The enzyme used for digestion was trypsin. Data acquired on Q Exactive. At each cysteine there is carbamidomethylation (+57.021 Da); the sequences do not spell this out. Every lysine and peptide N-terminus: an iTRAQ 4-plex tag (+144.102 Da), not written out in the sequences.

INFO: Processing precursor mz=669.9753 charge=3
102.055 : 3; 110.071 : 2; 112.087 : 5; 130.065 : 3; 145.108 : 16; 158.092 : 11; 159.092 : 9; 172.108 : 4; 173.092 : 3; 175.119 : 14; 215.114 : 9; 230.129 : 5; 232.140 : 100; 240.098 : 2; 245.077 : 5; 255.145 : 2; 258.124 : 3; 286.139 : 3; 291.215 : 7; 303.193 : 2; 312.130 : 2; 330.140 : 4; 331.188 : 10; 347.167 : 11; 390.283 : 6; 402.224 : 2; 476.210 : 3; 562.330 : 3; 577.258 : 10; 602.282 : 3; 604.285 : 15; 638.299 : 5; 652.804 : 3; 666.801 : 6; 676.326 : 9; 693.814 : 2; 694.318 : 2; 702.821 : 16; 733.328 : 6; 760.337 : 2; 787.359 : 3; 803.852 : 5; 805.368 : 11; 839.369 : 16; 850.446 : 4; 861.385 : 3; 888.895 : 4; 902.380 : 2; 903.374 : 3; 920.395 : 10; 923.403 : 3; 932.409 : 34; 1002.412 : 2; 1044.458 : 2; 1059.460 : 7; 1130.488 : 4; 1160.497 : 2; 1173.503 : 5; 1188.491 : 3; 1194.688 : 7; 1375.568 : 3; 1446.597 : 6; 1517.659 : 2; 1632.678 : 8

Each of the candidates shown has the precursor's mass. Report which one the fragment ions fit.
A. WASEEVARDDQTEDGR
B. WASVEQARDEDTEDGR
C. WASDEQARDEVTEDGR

WASDEQARDEVTEDGR (C). Tally of matched b and y ions: 11 for A, 11 for B and 21 for C.

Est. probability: 99%
Assigned peaks:
y1	175.119
y2	232.140
y3	347.167
y4	476.210
y5	577.258
y6	676.326
y7	805.368
y8	920.395
y11^2	638.299
y12^2	702.821
y13^2	760.337
y14^2	803.852
y15^2	839.369
b1	331.188
b2	402.224
b4	604.285
b5	733.328
b6	861.385
b9^2	602.282
b10^2	666.801
b14^2	888.895
y1-17	158.092
y2-17	215.114
y3-17	330.140
y7-18	787.359
y8-18	902.380
y8-17	903.374
y12-18^2	693.814
a1	303.193
internal DE	245.077
immonium E	102.055
immonium R-17	112.087
immonium W	159.092
cleaved tag	145.108
y12-18^2 isotope	694.318